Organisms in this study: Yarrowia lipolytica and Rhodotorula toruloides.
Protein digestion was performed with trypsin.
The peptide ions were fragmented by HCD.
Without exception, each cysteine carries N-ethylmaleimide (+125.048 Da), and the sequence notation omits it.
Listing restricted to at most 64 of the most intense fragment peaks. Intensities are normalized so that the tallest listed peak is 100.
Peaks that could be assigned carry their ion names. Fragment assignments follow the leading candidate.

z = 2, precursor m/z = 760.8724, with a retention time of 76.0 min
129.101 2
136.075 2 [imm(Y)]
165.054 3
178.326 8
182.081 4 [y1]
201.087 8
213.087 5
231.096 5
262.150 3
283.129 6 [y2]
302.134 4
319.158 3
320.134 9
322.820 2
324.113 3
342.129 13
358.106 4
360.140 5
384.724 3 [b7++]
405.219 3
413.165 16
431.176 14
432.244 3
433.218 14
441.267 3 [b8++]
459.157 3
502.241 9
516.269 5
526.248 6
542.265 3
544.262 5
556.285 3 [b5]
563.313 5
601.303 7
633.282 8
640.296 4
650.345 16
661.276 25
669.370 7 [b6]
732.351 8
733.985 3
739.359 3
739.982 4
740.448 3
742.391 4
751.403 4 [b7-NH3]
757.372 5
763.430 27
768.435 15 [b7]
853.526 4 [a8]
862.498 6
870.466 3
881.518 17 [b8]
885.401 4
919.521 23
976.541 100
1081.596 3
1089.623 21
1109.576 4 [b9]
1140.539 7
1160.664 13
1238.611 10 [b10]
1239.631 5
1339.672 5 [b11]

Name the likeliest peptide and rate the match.
RGDNIIVICETY
Est. probability: 0.99
Alternative assignments: none

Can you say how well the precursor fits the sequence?
Expected m/z 760.8743; deviation -2.5 ppm.